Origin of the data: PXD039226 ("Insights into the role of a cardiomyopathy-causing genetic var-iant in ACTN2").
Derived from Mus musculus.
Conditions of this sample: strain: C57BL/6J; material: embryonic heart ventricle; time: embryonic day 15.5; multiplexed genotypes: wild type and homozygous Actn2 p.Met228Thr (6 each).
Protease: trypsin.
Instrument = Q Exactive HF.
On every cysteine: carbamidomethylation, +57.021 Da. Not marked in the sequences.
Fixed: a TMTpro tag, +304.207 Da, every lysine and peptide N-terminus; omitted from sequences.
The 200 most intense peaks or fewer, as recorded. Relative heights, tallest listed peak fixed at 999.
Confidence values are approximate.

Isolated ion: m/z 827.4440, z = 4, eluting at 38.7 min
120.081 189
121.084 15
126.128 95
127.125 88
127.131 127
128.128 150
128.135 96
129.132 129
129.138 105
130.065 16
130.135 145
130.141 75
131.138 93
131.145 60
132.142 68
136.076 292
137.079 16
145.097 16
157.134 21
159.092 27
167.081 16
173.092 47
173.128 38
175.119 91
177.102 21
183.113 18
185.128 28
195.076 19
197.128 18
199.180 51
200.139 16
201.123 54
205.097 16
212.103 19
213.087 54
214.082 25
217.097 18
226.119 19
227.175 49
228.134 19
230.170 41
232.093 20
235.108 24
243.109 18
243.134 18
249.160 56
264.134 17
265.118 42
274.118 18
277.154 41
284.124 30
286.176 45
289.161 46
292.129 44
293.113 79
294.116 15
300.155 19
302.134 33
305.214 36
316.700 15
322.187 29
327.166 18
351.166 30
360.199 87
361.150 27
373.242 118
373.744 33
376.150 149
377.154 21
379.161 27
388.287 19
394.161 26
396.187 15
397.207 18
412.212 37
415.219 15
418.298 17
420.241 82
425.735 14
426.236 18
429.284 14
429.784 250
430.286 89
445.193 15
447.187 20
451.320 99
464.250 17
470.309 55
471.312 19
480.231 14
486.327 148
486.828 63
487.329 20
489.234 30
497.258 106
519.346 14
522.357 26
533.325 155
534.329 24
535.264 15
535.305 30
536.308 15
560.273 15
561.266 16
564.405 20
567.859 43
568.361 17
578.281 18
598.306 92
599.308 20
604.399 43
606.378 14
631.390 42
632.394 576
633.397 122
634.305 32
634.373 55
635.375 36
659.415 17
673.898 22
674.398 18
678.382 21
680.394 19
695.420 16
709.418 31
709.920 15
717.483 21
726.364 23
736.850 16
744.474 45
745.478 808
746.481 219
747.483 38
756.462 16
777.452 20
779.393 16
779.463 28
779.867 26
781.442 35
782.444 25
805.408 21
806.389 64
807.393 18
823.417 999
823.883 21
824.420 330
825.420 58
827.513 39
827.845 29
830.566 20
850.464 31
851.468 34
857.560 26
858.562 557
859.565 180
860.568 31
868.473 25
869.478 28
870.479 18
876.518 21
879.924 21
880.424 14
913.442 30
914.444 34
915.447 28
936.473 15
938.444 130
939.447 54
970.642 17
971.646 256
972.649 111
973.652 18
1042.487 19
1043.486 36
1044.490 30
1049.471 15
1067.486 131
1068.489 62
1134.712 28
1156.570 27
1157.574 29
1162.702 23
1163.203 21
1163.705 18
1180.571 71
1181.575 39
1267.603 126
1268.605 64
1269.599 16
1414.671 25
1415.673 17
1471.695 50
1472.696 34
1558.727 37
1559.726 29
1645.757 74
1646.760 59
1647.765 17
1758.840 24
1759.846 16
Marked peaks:
mz,ion
175.119,y1 +R
289.161,y2 +N
360.199,y3 +A
497.258,y4 +H
598.306,y5 +T
726.364,y6 +Q
823.417,y7 +P
412.212,y7^2
938.444,y8 +D
1067.486,y9 +E
1180.571,y10 +L
1267.603,y11 +S
634.305,y11^2
1414.671,y12 +F
1471.695,y13 +G
1558.727,y14 +S
779.867,y14^2
1645.757,y15 +S
1758.840,y16 +L
879.924,y16^2
936.473,y17^2 +L
420.241,b1 +D
533.325,b2 +L
632.394,b3 +V
745.478,b4 +I
858.562,b5 +L
971.646,b6 +L
1134.712,b7 +Y
480.231,y4-NH3
805.408,y7-H2O
806.389,y7-NH3
1049.471,y9-H2O
604.399,a3
717.483,a4
830.566,a5
145.097,int(TA-CO)
157.134,int(AL-CO)
173.092,int(TA)
173.128,int(LS-CO)
177.102,int(GF-CO)
183.113,int(LS-H2O)
185.128,int(AL)
199.180,int(IL-CO)
201.123,int(LS)
205.097,int(GF)
213.087,int(DP)
214.082,int(SSG-H2O)
217.097,int(FS-H2O)
226.119,int(PQ)
227.175,int(IL)
232.093,int(SSG)
235.108,int(FS)
243.134,int(LE)
249.160,int(LY-CO)
265.118,int(YE-CO)
274.118,int(SGF-H2O)
277.154,int(LY)
284.124,int(ETA-H2O)
286.176,int(TAL)
292.129,int(SGF)
293.113,int(YE)
302.134,int(ETA)
327.166,int(PQT)
376.150,int(YET-H2O)
379.161,int(SSGF)
394.161,int(YET)
415.219,int(ETAL)
445.193,int(SLED)
535.264,int(PQTHA)
120.081,immonium F
136.076,immonium Y
305.214,intact tag
126.128,tag reporter
127.125,tag reporter
127.131,tag reporter
128.128,tag reporter
128.135,tag reporter
129.132,tag reporter
129.138,tag reporter
130.135,tag reporter
130.141,tag reporter
131.138,tag reporter
131.145,tag reporter
132.142,tag reporter
121.084,immonium F M+1
137.079,immonium Y M+1
294.116,int(YE) M+1
377.154,int(YET-H2O) M+1
534.329,b2 M+1
599.308,y5 M+1
633.397,b3 M+1
746.481,b4 M+1
747.483,b4 M+2
807.393,y7-NH3 M+1
824.420,y7 M+1
825.420,y7 M+2
859.565,b5 M+1
860.568,b5 M+2
880.424,y16^2 M+1
939.447,y8 M+1
972.649,b6 M+1
973.652,b6 M+2
1068.489,y9 M+1
1181.575,y10 M+1
1268.605,y11 M+1
1269.599,y11 M+2
1415.673,y12 M+1
1472.696,y13 M+1
1559.726,y14 M+1
1646.760,y15 M+1
1647.765,y15 M+2
1759.846,y16 M+1
Proposed peptide: DLVILLYETALLSSGFSLEDPQTHANR (prob. 0.99)
Chemical formula: C142[13C]7H237N35[15N]2O47 | Bonds covered: 24 of 26 | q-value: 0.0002 | Protein: Heat shock protein HSP 90-alpha (Hsp90aa1, P07901) | Position in protein: 662-688 | Precursor neutral mass: 3305.747 Da | Order not fixed by the main ion series: E8-A10